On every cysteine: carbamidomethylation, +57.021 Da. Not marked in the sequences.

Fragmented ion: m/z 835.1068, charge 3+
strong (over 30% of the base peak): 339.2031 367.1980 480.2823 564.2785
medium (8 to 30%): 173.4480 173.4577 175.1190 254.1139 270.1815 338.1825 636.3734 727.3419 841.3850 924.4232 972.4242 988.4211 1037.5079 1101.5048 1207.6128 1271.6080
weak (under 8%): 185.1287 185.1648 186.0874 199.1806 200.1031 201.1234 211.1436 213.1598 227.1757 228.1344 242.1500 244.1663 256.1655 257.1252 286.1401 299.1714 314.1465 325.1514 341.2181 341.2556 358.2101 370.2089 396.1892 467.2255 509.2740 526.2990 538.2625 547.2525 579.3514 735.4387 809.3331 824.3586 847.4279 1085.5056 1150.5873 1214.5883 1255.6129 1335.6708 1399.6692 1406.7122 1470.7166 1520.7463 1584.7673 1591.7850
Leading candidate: VD(-h2o)GLLVGVIANAQGLLM(ox)NYPEYR (prob. 85%)
Monoisotopic mass: 2502.2941 Da
Precursor error: +1.8 ppm
Share of listed intensity explained: 83%
Bond coverage: 18 of 22
Source protein: Glutaconyl-CoA decarboxylase subunit alpha (gcdA, D5RC23)
Residues: 352-374
Ion assignments: y1 (175.12), internal IA (185.13), internal LV-CO (185.16), internal AN (186.09), internal LL-CO (199.18), internal AQ (200.10), internal LV (213.16), internal LL (227.18), b3 (254.11), internal VGV (256.17), internal ANA (257.13), internal LVG (270.18), internal IAN (299.17), internal NAQ (314.15), y2 (338.18), a4 (339.20), internal GVIA (341.22), b4 (367.20), internal IANA (370.21), y3 (467.23), b5 (480.28), y4-NH3 (547.25), y4 (564.28), b6 (579.35), b7 (636.37), y5 (727.34), b8 (735.44), y6-NH3 (824.36), y6 (841.39), y7-CH4SO (924.42), y7 (988.42), y8-CH4SO (1037.51), y8 (1101.50), y9-CH4SO (1150.59), y10-CH4SO (1207.61), y9 (1214.59), y10 (1271.61), y11-CH4SO (1335.67), y11 (1399.67), y12-CH4SO (1406.71), y12 (1470.72), y13-CH4SO (1520.75), y14-CH4SO (1591.79)

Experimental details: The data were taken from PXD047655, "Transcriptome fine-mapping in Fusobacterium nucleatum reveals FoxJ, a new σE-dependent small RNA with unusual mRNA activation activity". Sample: Fusobacterium nucleatum subsp. nucleatum ATCC 23726. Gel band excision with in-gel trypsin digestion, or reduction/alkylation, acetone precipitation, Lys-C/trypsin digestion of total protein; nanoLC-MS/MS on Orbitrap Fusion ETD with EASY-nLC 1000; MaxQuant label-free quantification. Experimental condition: strain: ATCC 23726; material: cells; genome: NZ_CP028109.1. Protease used: trypsin. Instrument: Orbitrap Fusion (fragmentation by HCD).